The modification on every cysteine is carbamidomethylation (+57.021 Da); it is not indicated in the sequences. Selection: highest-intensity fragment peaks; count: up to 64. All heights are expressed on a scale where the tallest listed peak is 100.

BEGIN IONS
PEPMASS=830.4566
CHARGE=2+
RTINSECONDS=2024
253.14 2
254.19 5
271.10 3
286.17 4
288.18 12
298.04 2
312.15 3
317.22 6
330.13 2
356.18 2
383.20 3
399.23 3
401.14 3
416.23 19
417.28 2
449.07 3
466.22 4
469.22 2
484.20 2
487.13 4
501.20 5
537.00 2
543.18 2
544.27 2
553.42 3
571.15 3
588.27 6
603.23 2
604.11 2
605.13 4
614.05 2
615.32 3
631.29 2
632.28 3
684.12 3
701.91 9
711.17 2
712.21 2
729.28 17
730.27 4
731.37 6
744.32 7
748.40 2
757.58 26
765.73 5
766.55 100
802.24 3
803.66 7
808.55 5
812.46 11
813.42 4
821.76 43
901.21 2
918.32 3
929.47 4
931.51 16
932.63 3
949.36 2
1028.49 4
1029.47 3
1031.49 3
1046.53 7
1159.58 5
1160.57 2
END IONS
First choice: ETNRIDTVVSELRK [99%]
Mods: none
Theoretical neutral mass: 1658.8951 Da
Precursor error: +2.1 ppm
Matched intensity: 37%
Protein match: 3-phosphoshikimate 1-carboxyvinyltransferase (aroA, P20691)
Position in protein: 340-353
Observed mass: 1658.899 Da
Ion assignments:
ion	m/z
p-H2O++	821.76
y3+	416.23
b6+	729.28
y8+	931.51
y7-H2O+	812.46
y9+	1046.53
y6+	731.37
b4+	501.20
y10+	1159.58
y2-NH3+	286.17
y8++	466.22
b8+	929.47
b6+ isotope	730.27
y5+	632.28
y5-NH3+	615.32
y3-NH3+	399.23
y8+ isotope	932.63
y10+ isotope	1160.57
b4-NH3+	484.20
y3+ isotope	417.28

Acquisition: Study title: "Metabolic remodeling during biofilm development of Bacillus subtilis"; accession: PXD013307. The biological material was derived from Bacillus subtilis subsp. subtilis NCIB 3610 = ATCC 6051 = DSM 10. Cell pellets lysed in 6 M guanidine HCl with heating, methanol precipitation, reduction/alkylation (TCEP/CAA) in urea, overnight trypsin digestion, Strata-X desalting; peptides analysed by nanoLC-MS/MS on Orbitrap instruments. The sample: strain: NCIB 3610; material: pellicle biofilm cells; time: 32 h. The digestion used trypsin. The experiment used HCD for fragmentation. Fragment masses are of low resolution, good to about 0.5 m/z.